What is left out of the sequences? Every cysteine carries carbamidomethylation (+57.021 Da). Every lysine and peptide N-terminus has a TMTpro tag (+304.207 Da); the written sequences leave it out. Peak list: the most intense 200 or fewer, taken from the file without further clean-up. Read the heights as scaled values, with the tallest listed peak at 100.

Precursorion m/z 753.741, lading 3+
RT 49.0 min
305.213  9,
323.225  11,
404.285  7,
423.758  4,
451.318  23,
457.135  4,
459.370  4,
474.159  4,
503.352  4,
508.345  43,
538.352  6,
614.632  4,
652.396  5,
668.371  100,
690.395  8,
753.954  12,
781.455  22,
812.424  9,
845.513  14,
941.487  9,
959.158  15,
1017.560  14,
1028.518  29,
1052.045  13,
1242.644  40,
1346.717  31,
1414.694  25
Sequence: VVRADGDTLSCICGK, probability 99%
Elemental formula: C82[13C]14H165N23[15N]4O30S2
Calculated monoisotopic mass: 2258.2008 Da
Share of listed intensity explained: 72%
Bonds covered: 10 of 14
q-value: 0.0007
Neutral mass: 2258.201 Da
Order not shown by the fragments: R3-D5, G6-D7, T8-L9
Peak assignments:
  451.318 y1
  508.345 y2
  668.371 y3
  781.455 y4
  941.487 y5
  1028.518 y6
  1242.644 y8
  1414.694 y10
  404.285 b1
  503.352 b2
  845.513 b5
  1017.560 b7
  305.213 intact tag

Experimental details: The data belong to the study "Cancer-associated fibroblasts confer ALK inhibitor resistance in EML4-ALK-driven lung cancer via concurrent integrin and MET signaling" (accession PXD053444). The sample was sourced from Homo sapiens. Recorded for this sample: run type: fraction series; extract: whole proteome (no phospho-enrichment); tmt channels: vehicle (DMSO) or ALK inhibitor (AL1), monoculture or coculture with fibroblasts, 4 replicates each; fraction: 17. Digest: trypsin. Source instrument: Q Exactive.